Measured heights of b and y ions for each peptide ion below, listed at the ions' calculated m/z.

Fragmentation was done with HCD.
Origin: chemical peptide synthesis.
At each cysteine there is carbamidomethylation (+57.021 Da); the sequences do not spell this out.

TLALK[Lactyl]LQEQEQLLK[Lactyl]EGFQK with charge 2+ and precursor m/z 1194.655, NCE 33
[147.1128] 0.17 = y1
[215.1390] 0.68 = b2
[275.1714] 0.20 = y2
[286.1761] 1.00 = b3
[399.2602] 0.32 = b4
[422.2398] 0.08 = y3
[479.2613] 0.75 = y4
[599.3763] 0.32 = b5
[608.3038] 0.60 = y5
[712.4603] 0.11 = b6
[808.4199] 0.81 = y6
[921.5040] 0.28 = y7
[1034.5880] 0.20 = y8
[1162.6466] 0.14 = y9
[1291.6892] 0.18 = y10
[1419.7478] 0.23 = y11
[1548.7904] 0.28 = y12
[1676.8490] 0.30 = y13
[1789.9331] 0.18 = y14

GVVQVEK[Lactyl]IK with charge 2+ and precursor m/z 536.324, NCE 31
[147.1128] 0.42 = y1
[157.0972] 0.81 = b2
[256.1656] 0.09 = b3
[260.1969] 0.19 = y2
[295.1814] 0.01 = y4++
[344.7156] 0.02 = y5++
[384.2242] 0.11 = b4
[408.7449] 0.02 = y6++
[458.2791] 0.01 = y7++
[460.3130] 0.20 = y3
[483.2926] 0.03 = b5
[589.3555] 0.23 = y4
[612.3351] 0.06 = b6
[688.4240] 1.00 = y5
[816.4825] 0.70 = y6
[915.5510] 0.29 = y7
[925.5353] 0.01 = b8

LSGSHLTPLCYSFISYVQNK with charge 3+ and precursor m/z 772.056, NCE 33
[147.1128] 0.21 = y1
[201.1234] 0.19 = b2
[261.1557] 0.66 = y2
[345.1768] 0.05 = b4
[389.2143] 0.34 = y3
[397.2138] 0.08 = b8++
[482.2358] 0.18 = b5
[488.2827] 0.35 = y4
[533.7711] 0.10 = b10++
[595.3198] 0.24 = b6
[651.3461] 0.31 = y5
[658.8188] 0.06 = b12++
[696.3675] 0.64 = b7
[738.3781] 1.00 = y6
[851.4622] 0.50 = y7
[906.5043] 0.55 = b9
[998.5306] 0.20 = y8
[1066.5350] 0.34 = b10
[1085.5626] 0.30 = y9
[1248.6259] 0.12 = y10
[1316.6304] 0.11 = b12
[1463.6987] 0.09 = b13

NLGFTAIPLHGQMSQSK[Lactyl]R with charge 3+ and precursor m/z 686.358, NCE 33
[175.1190] 0.23 = y1
[228.1343] 0.60 = b2
[285.1557] 0.24 = b3
[462.2671] 0.05 = y3
[565.7722] 0.49 = y9++
[622.3142] 0.06 = y10++
[670.8406] 1.00 = y11++
[677.3577] 0.09 = y5
[727.3826] 0.22 = y12++
[734.3743] 0.03 = b14++
[762.9012] 0.07 = y13++
[808.3982] 0.10 = y6
[813.4250] 0.15 = y14++
[886.9592] 0.06 = y15++
[915.4700] 0.17 = y16++
[936.4567] 0.09 = y7
[993.4782] 0.59 = y8
[1064.5887] 0.06 = b10
[1130.5371] 0.27 = y9
[1243.6212] 0.09 = y10
[1340.6740] 0.97 = y11
[1453.7581] 0.03 = y12

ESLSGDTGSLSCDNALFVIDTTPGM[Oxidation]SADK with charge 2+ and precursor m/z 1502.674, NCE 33
[147.1128] 0.10 = y1
[567.2443] 0.12 = y5
[721.3185] 1.00 = y7
[822.3662] 0.15 = y8
[923.4139] 0.21 = y9
[1038.4408] 0.23 = y10
[1151.5249] 0.28 = y11
[1250.5933] 0.17 = y12